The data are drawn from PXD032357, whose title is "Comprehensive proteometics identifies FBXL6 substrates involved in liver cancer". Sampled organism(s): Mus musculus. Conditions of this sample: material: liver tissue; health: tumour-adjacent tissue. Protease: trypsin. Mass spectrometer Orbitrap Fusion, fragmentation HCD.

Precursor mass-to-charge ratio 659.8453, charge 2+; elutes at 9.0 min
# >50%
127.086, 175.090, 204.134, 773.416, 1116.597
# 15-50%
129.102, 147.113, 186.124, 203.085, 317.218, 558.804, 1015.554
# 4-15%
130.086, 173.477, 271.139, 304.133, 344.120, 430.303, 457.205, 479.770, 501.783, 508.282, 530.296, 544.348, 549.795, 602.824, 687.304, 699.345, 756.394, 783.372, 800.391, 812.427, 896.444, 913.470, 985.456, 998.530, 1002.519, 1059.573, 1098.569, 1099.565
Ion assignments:
y1-18	129.10
y1-17	130.09
y1	147.11
a2	175.09
y2-18	186.12
b2	203.09
y2	204.13
b3	304.13
y3	317.22
int DNN	344.12
y4	430.30
int DNNL	457.21
y8(2+)	508.28
y5	544.35
y9-18(2+)	549.80
y9(2+)	558.80
y7-17	756.39
y7	773.42
y8-17	998.53
y8	1015.55
y9-17	1099.57
y9	1116.60
Peptide call: AMTK(+114.04)DNNLLGK
Probability correct: 99%
Other possibilities: -
Modified residues: a diglycine remnant of ubiquitin on K4 | Share of listed intensity explained: 76% | Bonds covered: 8 of 10 | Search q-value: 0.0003 | Order taken from the database: A1-M2, D5-N6